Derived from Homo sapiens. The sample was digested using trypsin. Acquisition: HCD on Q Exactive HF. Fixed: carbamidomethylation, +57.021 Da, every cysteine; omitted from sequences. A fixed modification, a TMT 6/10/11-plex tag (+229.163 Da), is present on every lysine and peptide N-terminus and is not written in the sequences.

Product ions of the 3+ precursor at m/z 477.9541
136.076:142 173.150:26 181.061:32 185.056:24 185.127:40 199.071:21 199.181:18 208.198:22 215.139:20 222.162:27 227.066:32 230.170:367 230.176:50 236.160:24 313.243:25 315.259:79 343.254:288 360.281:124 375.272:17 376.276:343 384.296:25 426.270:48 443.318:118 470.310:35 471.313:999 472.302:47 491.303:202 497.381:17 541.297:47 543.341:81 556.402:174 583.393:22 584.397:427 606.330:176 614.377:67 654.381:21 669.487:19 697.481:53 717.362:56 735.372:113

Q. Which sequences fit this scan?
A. {"LQLLEDDK": "99%"}

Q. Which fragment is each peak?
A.
| m/z | ion |
|---|---|
| 376.276 | y1 |
| 491.303 | y2 |
| 606.330 | y3 |
| 735.372 | y4 |
| 343.254 | b1 |
| 471.313 | b2 |
| 584.397 | b3 |
| 697.481 | b4 |
| 717.362 | y4-H2O |
| 315.259 | a1 |
| 443.318 | a2 |
| 556.402 | a3 |
| 669.487 | a4 |
| 230.170 | tag ion |

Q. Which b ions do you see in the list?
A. b1, b2, b3 and b4.

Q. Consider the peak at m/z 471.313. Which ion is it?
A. m/z 471.313 is assigned as b2, that is, the first 2 residues (LQ), charge 1+.